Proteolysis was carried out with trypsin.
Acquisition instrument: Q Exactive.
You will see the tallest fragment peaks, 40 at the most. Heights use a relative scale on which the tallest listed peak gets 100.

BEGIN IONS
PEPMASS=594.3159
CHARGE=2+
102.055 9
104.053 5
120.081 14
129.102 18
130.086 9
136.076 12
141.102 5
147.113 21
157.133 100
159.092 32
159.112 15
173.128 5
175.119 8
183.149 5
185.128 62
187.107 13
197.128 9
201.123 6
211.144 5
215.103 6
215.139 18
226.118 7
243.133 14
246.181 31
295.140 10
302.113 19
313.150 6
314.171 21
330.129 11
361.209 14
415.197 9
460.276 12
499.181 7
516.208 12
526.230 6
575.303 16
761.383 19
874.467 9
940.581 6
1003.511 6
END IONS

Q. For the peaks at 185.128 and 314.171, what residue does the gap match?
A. The difference is 129.043, which corresponds to glutamate (E), residue mass 129.043.

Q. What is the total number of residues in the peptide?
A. 10 residues long.

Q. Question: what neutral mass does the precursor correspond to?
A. Neutral mass: 1186.617 Da; formula: (m/z − 1.00728) × 2.

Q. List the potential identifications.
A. ALELWDVDVK
Estimated confidence: 0.99

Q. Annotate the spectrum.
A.
102.055 imm E
129.102 y1-H2O
130.086 y1-NH3
147.113 y1
157.133 a2
159.092 imm W
185.128 b2
187.107 int. DV-CO
215.103 int. DV
215.139 int. LE-CO
243.133 int. LE
246.181 y2
302.113 int. WD
314.171 b3
330.129 int. DVD
361.209 y3
415.197 int. LWD
460.276 y4
516.208 int. WDVD
575.303 y5
761.383 y6
874.467 y7
1003.511 y8

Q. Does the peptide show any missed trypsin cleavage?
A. Zero.

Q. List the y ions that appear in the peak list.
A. y1, y2, y3, y4, y5, y6, y7 and y8.